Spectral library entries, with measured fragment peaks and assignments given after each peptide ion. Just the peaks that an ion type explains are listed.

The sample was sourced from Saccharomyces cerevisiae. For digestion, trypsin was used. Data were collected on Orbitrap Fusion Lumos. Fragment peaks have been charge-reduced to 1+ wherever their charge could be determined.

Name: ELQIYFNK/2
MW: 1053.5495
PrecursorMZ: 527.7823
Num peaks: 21
214.155 6 int LQ-CO
215.139 68 a2
225.124 24 b2-H2O
242.150 13 int LQ
243.134 12 b2
244.129 12 y2-NH3
249.160 5 int IY-CO
261.156 43 y2
277.155 7 int IY
283.145 8 int YF-CO
311.139 8 int YF
353.183 81 b3-H2O
371.194 8 b3
408.225 49 y3
425.182 6 int YFN
466.266 7 b4-H2O
571.288 100 y4
647.341 10 b5
684.372 59 y5
795.404 37 y6-NH3
812.430 33 y6
Reliability: 0.99

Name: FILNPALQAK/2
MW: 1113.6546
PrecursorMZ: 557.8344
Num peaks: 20
200.140 4 y2-H2O
218.150 3 y2
228.135 9 int LN
233.165 85 a2
261.160 43 b2
282.182 4 int PAL
283.141 3 int NPA
328.199 4 y3-H2O
329.182 7 y3-NH3
346.209 9 y3
374.244 6 b3
396.225 6 int LNPA
410.241 9 int PALQ
459.293 11 y4
481.278 6 int PALQA
530.331 5 y5
627.384 100 y6
741.427 38 y7
854.511 77 y8
967.594 4 y9
Reliability: 0.99